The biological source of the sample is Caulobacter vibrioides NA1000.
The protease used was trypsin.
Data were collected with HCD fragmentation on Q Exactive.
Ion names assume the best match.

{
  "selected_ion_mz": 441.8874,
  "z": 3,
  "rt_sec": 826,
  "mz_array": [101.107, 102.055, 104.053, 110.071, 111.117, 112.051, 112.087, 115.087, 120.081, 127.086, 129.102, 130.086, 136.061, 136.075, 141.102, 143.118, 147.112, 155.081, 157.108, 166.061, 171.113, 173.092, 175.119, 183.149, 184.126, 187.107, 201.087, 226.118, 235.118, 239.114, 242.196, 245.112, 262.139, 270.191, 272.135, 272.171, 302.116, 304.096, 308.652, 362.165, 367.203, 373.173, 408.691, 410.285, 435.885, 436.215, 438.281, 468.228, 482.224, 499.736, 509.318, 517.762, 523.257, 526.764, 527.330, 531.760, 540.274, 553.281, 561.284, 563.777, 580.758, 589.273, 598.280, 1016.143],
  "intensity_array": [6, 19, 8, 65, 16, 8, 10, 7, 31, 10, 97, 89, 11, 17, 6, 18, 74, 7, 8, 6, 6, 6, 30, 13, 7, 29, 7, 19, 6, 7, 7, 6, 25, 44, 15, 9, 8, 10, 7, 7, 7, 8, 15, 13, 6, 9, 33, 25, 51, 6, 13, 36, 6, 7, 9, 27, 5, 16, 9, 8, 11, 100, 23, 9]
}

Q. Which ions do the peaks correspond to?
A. {"147.112": "y1 +K", "262.139": "y2 +D", "526.764": "y9(2+)", "272.135": "b2 +RD", "308.652": "b5(2+) +MGR", "373.173": "b6(2+) +E", "408.691": "b7(2+) +A", "482.224": "b8(2+) +F", "531.760": "b9(2+) +V", "589.273": "b10(2+) +D", "129.102": "y1-18", "130.086": "y1-17", "245.112": "y2-17", "517.762": "y9-18(2+)", "580.758": "b10-17(2+)", "435.885": "prec-18(3+)", "436.215": "prec-17(3+)", "173.092": "internal-EA-28", "201.087": "internal-EA", "304.096": "internal-DMG", "101.107": "K immonium", "102.055": "E immonium", "104.053": "M immonium", "112.087": "R-17 immonium", "120.081": "F immonium"}

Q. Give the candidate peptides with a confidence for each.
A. RDMGREAFVDK
P(correct): 99%

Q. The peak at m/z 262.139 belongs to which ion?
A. The ion observed at m/z 262.139 is y2. It represents the last 2 residues (DK), charge 1+.

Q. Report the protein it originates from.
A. Valine--tRNA ligase (valS, Q9A8N3), residues 104 to 114.

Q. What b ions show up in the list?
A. b2, b5, b6, b7, b8, b9 and b10.